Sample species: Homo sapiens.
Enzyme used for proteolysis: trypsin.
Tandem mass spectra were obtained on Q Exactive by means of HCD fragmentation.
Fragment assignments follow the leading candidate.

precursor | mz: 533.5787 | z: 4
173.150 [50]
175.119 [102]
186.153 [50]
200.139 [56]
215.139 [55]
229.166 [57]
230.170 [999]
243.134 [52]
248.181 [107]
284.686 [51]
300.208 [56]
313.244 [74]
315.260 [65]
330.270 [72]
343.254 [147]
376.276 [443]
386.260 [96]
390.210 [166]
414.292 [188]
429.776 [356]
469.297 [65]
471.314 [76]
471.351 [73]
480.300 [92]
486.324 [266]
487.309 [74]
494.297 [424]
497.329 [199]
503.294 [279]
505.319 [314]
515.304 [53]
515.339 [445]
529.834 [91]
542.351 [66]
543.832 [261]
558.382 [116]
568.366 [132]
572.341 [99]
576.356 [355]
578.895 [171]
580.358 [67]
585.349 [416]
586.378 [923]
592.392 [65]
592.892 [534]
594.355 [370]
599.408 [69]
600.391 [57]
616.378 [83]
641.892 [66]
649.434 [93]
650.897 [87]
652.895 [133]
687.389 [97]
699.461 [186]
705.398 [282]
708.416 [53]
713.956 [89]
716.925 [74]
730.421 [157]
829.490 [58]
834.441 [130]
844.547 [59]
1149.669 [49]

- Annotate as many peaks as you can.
  376.276 [y1]; 505.319 [y2]; 576.356 [y3]; 705.398 [y4]; 834.441 [y5]; 652.895 [y7++]; 716.925 [y8++]; 343.254 [b1]; 414.292 [b2]; 515.339 [b3]; 586.378 [b4]; 699.461 [b5]; 592.892 [b7++]; 649.434 [b8++]; 713.956 [b9++]; 487.309 [y2-H2O]; 687.389 [y4-H2O]; 708.416 [y8-NH3++]; 497.329 [b3-H2O]; 568.366 [b4-H2O]; 315.260 [a1]; 558.382 [a4]; 215.139 [internal LE-CO]; 243.134 [internal LE]; 471.351 [internal K[+229.1629]L]; 486.324 [internal QK[+229.1629]]; 599.408 [internal LQK[+229.1629]]; 600.391 [internal K[+229.1629]LE]; 230.170 [tag ion]

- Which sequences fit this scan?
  {"[+229.1629]-LATALQK[+229.1629]LEEAEK[+229.1629]": "confident"}

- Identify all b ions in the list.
  b1, b2, b3, b4, b5, b7, b8 and b9.

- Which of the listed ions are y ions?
  y1, y2, y3, y4, y5, y7 and y8.

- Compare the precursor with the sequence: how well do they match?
  Theoretical m/z = 533.5790, thus error = -0.5 ppm.